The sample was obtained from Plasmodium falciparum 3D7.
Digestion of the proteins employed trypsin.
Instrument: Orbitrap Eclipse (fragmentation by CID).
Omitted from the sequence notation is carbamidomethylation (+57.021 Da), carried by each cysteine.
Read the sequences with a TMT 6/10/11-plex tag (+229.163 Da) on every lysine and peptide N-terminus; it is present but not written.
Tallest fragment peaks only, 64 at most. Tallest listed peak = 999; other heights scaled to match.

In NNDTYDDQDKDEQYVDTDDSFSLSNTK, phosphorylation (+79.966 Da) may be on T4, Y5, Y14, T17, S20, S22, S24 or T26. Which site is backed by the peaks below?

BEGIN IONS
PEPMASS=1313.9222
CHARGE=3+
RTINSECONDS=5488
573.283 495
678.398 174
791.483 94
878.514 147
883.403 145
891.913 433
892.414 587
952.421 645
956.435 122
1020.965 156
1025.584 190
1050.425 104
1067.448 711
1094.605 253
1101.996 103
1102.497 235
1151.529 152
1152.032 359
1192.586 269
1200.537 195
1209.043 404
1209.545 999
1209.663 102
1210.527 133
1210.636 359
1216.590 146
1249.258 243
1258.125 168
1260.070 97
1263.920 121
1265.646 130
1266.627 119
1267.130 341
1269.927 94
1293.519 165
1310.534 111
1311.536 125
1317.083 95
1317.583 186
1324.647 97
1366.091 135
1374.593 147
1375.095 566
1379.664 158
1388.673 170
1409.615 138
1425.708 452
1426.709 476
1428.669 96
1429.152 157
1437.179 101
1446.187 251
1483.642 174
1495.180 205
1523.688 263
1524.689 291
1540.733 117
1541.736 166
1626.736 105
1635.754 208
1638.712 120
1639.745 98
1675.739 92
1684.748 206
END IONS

So it is S20: NNDTYDDQDKDEQYVDTDDS[+79.9663]FSLSNTK. It is S20, and not S22, that fits y6+ at 878.514 and y7+ at 1025.584. Supporting ion data: y8+ at 1192.586, b18++ at 1317.083 and b19++ at 1374.593. Fit: S20, not T17. Placement on S20 fits y4+ at 678.398, y6+ at 878.514 and y7+ at 1025.584; placement on S24 does not.

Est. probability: 0.98
Peak annotations:
ion	m/z
y4+	678.398
y5+	791.483
y6+	878.514
y7+	1025.584
y8+	1192.586
y11+	1523.688
y12+	1638.712
b3+	573.283
b6+	952.421
b7+	1067.448
b9+	1310.534
b11++	891.913
b12++	956.435
b14++	1101.996
b15++	1151.529
b16++	1209.043
b18++	1317.083
b19++	1374.593
y8-H3PO4+	1094.605
y10-H3PO4+	1324.647
y11-H3PO4+	1425.708
y12-H3PO4+	1540.733
y18-H3PO4++	1266.627
y24-NH3++	1675.739
b7-NH3+	1050.425
b9-NH3+	1293.519
b11-NH3++	883.403
b16-NH3++	1200.537
b19-NH3++	1366.091
b11++ isotope	892.414
b14++ isotope	1102.497
b15++ isotope	1152.032
b16++ isotope	1209.545
y18-H3PO4++ isotope	1267.130
b9+ isotope	1311.536
b18++ isotope	1317.583
y11-H3PO4+ isotope	1426.709
y11+ isotope	1524.689
y12-H3PO4+ isotope	1541.736